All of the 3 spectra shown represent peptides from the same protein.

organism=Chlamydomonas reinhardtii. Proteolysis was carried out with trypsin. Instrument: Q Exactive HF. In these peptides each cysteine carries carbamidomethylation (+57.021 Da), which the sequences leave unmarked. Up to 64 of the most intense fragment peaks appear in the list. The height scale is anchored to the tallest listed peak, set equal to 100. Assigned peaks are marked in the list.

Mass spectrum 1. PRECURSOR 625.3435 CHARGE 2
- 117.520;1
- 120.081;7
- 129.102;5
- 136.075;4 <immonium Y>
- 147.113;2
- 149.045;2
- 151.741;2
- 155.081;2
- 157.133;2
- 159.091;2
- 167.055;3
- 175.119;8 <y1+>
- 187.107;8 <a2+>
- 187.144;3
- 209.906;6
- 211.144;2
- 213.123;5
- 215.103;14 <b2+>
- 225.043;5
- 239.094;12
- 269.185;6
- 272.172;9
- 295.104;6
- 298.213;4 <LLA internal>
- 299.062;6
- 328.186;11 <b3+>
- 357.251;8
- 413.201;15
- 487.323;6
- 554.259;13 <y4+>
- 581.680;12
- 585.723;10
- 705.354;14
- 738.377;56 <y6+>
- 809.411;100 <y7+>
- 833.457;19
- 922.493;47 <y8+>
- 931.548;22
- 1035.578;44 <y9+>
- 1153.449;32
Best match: DVLLALAESYR (99%)

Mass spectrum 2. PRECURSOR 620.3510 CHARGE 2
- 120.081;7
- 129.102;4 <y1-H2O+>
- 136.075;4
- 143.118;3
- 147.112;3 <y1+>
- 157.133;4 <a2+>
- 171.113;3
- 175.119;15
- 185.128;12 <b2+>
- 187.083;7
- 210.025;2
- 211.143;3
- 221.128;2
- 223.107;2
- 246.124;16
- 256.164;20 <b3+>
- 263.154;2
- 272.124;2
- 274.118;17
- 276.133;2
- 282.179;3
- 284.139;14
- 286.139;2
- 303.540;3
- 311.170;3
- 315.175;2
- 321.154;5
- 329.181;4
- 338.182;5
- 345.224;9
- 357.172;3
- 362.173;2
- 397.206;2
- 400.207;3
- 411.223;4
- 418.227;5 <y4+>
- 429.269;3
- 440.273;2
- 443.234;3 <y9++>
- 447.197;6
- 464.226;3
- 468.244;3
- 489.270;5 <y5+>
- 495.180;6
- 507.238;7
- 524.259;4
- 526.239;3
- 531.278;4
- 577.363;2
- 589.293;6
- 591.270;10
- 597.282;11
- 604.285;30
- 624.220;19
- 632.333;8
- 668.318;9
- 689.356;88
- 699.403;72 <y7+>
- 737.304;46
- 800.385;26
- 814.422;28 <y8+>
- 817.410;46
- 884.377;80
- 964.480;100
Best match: LAAVADPLAEAAK (99%)
Another precursor seems to contribute: ADGLFLECCR (2+), giving y1+ (175.119), y3+ (495.180), y4+ (624.220), y5+ (737.304), y6+ (884.377)

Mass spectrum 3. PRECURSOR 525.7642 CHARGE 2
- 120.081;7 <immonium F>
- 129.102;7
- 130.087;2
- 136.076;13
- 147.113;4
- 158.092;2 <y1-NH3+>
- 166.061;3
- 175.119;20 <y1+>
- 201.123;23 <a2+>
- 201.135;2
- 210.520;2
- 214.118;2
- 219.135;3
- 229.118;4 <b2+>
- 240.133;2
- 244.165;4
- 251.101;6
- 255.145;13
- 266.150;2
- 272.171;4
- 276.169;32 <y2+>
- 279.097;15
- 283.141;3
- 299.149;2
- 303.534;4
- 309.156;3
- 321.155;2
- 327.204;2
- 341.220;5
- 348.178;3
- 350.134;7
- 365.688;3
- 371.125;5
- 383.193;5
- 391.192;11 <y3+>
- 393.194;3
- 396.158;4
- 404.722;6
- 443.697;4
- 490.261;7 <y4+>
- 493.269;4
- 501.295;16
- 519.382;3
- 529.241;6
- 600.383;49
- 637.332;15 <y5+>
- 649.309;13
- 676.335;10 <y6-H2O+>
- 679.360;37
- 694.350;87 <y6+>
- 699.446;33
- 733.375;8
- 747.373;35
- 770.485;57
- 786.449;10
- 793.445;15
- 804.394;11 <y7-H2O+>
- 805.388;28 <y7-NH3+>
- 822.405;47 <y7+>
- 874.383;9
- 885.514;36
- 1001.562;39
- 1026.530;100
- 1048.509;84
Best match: DLQGFVDTR (99%)

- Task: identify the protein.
  Uncharacterized protein (CHLRE_06g278225v5, A0A2K3DP68).

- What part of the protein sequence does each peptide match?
  DLQGFVDTR (137-145), DVLLALAESYR (359-369), LAAVADPLAEAAK (684-696).

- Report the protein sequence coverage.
  Coverage = 33/918 residues = 4%.